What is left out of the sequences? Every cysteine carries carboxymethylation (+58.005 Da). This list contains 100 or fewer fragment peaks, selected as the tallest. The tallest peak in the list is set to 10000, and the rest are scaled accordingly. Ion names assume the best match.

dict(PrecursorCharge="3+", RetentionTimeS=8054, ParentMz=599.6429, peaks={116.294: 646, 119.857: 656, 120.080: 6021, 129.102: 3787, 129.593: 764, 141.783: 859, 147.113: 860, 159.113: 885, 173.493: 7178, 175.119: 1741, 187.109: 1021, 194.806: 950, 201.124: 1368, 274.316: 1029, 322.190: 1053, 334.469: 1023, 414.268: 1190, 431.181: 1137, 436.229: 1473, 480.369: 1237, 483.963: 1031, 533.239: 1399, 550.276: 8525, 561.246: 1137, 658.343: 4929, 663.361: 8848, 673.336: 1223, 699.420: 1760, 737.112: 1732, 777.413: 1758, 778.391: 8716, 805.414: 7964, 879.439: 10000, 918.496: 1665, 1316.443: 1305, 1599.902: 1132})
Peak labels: 120.08 immonium F, 159.11 VS-CO internal, 175.12 y1, 187.11 VS internal, 322.19 y2, 414.27 b4, 431.18 SVED internal, 436.23 y3, 533.24 y4-NH3, 550.28 y4, 658.34 b6, 663.36 y5, 777.41 a7, 778.39 y6, 805.41 b7, 879.44 y7, 918.50 b8
Best candidate: KVSVEDFLTDLNNFR
Conf.: 99%
Competing matches: none
Elemental formula: C80H125N21O26
Theoretical neutral mass: 1795.9105 Da
Share of listed intensity explained: 70%
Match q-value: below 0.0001
Taxon: Homo sapiens
Residues the ladder does not order: K1-V4, E5-D6

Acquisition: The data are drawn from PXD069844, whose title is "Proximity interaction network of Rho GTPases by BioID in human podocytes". In terms of species, the sample is from Homo sapiens. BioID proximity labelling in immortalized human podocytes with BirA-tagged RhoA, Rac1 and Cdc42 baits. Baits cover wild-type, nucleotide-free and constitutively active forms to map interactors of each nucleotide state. Recorded for this sample: material: immortalized podocytes, streptavidin pulldown. Peptides were generated by digestion with trypsin. MS instrument: Orbitrap Fusion.